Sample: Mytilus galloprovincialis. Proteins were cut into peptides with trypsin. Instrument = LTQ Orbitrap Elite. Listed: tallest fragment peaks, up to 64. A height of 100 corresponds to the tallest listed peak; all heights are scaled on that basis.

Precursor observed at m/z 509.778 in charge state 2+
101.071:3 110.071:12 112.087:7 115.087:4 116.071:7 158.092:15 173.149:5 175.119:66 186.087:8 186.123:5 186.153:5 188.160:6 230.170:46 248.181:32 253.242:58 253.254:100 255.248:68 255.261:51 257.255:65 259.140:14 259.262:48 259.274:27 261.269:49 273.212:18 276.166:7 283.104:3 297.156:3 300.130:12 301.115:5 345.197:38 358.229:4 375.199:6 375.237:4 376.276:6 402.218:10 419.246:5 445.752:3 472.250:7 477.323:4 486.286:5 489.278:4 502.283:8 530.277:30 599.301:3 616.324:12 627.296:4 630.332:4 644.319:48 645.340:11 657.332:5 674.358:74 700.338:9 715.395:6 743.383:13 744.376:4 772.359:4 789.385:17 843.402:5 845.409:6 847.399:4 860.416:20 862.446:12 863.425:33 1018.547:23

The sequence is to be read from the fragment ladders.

The precursor at m/z 509.778, charge 2+, has a neutral mass of 1017.541 Da.

Take water plus a proton (19.018) as the start and read the y series from the C-terminus:
y1 175.119: +156.101 = R
y2 276.166: +101.047 = T
y3 375.237: +99.071 = V
y4 489.278: +114.041 = N
y6 674.358: +185.080 = a gap that could be A + N, or G + Q
From: last y ion; to: whole peptide (MH+); difference: 344.19 = perhaps D, after taking off the terminal +229.16

b-ion ladder, read starting at the N-terminus, from a single proton (1.007):
b1 345.197: +344.190 = perhaps D, after taking off the terminal +229.16
b2 402.218: +57.021 = G
b3 530.277: +128.059 = Q
b4 644.319: +114.042 = N
b5 743.383: +99.064 = V
Step from the final b ion to the whole peptide (MH+ - H2O): 257.16 = a gap that could be R + T

What the steps support is [344.190]GQNVTR; they leave the rest open.

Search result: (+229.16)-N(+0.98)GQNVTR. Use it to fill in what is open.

(+229.16)-N(+0.98) weighs 344.190, for the gap of 344.190.
The whole peptide comes to 1017.541 Da, against 1017.541 measured.

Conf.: 0.99
Fragment matches:
ion	m/z
y1	175.119
y2	276.166
y3	375.237
y4	489.278
y6	674.358
b1	345.197
b2	402.218
b3	530.277
b4	644.319
b5	743.383
y1-NH3	158.092
y2-NH3	259.140
y4-NH3	472.250
y6-NH3	657.332
b4-NH3	627.296
a3	502.283
a4	616.324
a5	715.395
prec	1018.547
internal-GQN	300.130
immonium Q	101.071
immonium R-NH3	112.087
cleaved tag	230.170